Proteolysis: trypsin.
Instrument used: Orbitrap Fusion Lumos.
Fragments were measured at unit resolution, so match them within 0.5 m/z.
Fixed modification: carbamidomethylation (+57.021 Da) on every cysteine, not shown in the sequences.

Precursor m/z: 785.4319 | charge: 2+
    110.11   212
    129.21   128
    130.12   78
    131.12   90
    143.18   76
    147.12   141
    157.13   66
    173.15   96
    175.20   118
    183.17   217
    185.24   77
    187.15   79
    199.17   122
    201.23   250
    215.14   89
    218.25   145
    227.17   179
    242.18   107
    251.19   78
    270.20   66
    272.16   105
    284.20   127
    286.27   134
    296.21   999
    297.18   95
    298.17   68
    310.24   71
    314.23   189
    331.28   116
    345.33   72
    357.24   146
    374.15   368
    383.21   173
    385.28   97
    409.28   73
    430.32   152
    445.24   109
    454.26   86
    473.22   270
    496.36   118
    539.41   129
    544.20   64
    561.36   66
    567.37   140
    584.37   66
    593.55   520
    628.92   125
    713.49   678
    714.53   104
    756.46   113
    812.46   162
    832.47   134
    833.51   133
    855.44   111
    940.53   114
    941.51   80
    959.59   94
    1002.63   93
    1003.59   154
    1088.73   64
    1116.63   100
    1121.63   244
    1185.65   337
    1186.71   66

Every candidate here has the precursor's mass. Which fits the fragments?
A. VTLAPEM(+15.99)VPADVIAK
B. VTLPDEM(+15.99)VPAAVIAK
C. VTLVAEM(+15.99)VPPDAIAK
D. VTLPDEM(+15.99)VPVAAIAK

A, peptide VTLAPEM(+15.99)VPADVIAK.

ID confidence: 0.99
Peak identities: 129.21 = y1-H2O, 147.12 = y1, 173.15 = a2, 183.17 = b2-H2O, 201.23 = b2, 218.25 = y2, 286.27 = a3, 296.21 = b3-H2O, 314.23 = b3, 331.28 = y3, 357.24 = a4 or y7++, 385.28 = b4, 430.32 = y4, 454.26 = a5, 584.37 = y11-H2O++, 593.55 = y11++, 628.92 = y12++, 713.49 = y7, 714.53 = y7 iso1, 812.46 = y8, 959.59 = y9, 1088.73 = y10, 1185.65 = y11, 1186.71 = y11 iso1